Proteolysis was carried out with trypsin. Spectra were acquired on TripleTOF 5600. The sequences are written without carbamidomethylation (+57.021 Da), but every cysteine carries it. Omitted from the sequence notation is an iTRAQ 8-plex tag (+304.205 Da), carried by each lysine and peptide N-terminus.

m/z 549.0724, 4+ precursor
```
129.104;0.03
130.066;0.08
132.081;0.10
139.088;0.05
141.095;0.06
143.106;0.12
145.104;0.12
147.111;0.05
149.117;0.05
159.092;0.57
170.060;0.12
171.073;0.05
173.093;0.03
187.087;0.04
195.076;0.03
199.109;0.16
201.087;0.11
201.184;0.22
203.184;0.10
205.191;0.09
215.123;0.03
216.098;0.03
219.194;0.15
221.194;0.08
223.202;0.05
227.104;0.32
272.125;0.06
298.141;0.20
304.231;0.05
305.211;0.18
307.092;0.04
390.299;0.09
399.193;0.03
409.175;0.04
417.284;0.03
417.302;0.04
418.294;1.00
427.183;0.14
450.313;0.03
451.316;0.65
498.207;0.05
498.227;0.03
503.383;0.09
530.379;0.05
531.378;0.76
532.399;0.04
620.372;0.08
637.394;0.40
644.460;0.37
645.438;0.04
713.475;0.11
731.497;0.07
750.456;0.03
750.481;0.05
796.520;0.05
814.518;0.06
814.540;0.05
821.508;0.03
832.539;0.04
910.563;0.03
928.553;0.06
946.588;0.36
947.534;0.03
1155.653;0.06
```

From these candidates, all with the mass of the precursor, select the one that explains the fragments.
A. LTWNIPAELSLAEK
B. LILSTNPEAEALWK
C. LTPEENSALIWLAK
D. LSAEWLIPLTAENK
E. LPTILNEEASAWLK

B

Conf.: almost certain, 99%
Peak annotations:
imm W: 159.09
PE-CO internal: 199.11
EA internal: 201.09
TN internal: 216.10
PE internal: 227.10
AEA internal: 272.13
PEA internal: 298.14
whole tag: 305.21
a1: 390.30
b1: 418.29
PEAE internal: 427.18
y1: 451.32
a2: 503.38
b2: 531.38
y2-NH3: 620.37
y2: 637.39
b3: 644.46
b4-H2O: 713.48
b4: 731.50
y3: 750.48
y4: 821.51
b5: 832.54
b6: 946.59
b8-NH3: 1155.65